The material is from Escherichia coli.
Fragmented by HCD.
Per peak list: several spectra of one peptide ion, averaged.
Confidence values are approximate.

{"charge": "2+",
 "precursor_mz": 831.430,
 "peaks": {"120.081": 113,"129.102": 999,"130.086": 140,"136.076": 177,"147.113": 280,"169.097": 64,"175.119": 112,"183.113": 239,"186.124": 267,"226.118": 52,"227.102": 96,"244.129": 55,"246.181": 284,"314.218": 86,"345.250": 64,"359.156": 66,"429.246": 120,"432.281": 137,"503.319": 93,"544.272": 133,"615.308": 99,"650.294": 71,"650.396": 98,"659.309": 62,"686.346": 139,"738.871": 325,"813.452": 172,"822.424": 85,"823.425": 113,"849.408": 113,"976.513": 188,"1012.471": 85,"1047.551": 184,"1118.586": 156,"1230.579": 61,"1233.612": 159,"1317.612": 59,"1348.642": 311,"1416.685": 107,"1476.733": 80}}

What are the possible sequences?
GKKDDAAYYFASVVK - 0.99

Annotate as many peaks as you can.
immonium F: 120.08
y1-18: 129.10
y1-17: 130.09
immonium Y: 136.08
y1: 147.11
b2-17: 169.10
b2: 186.12
int(KD): 244.13
y2: 246.18
b3: 314.22
y3: 345.25
int(KDD): 359.16
b4: 429.25
y4: 432.28
y5: 503.32
b5: 544.27
b6: 615.31
b12^2+: 659.31
b7: 686.35
y13^2+: 738.87
y7: 813.45
p-18^2+: 822.42
b8: 849.41
y8: 976.51
b9: 1012.47
y9: 1047.55
y10: 1118.59
b11: 1230.58
y11: 1233.61
b12: 1317.61
y12: 1348.64
b13: 1416.69
y13: 1476.73

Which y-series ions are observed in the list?
y1, y2, y3, y4, y5, y7, y8, y9, y10, y11, y12 and y13.

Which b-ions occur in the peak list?
b2, b3, b4, b5, b6, b7, b8, b9, b11, b12 and b13.

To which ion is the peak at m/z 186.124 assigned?
At m/z 186.124: b2, corresponding to the first 2 residues (GK), charge 1+.

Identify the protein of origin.
Cell division coordinator CpoB (cpoB, P45955), residues 194 to 208.